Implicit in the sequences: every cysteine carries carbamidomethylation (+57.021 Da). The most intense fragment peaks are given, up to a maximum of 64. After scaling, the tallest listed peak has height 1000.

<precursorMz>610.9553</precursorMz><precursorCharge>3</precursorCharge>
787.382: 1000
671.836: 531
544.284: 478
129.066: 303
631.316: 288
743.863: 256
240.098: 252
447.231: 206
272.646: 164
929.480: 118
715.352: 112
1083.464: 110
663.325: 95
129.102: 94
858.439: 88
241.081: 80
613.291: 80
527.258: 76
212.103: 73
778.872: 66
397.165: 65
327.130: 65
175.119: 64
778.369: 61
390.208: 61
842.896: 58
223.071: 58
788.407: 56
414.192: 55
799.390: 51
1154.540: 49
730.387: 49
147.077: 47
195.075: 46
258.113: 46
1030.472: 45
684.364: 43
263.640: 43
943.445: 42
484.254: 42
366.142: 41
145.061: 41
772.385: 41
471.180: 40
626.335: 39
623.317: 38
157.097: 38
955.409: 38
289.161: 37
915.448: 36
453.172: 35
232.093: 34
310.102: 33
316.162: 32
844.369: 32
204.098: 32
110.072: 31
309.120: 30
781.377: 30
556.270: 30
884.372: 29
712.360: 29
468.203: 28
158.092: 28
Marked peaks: 787.382 y17^2+; 671.836 y14^2+; 544.284 y6; 129.066 internal-AG; 631.316 y7; 743.863 y16^2+; 240.098 b2-18; 447.231 y5; 272.646 y6^2+; 929.480 y11; 715.352 y15^2+; 1083.464 b11-18; 663.325 y14-17^2+; 129.102 internal-GV-28; 858.439 y10; 241.081 b2-17; 613.291 internal-PCRAAG; 527.258 y6-17; 778.872 y17-17^2+; 327.130 b3-18; 175.119 y1; 778.369 y17-18^2+; 390.208 y4; 842.896 y18-17^2+; 414.192 internal-PCR; 730.387 y8; 263.640 y6-18^2+; 145.061 internal-SG; 471.180 b5-18; 157.097 internal-GV; 955.409 b9-18; 289.161 y3; 232.093 internal-SGS; 316.162 y7^2+; 556.270 internal-PCRAA; 884.372 b8-18; 158.092 y1-17
Sequence: EQSGSPCRAAGVSPGTGGR
Match probability: 99%
Mods: only the fixed ones | Molecular formula: C71H119N27O28S | Monoisotopic mass: 1829.8439 Da | Cleavages seen: 13 of 18 | Neutral mass: 1829.844 Da | Order not fixed by the main ion series: E1-Q2, P6-R8, A10-G11

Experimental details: Peptides were fragmented with HCD. Sample: chemically synthesised peptides.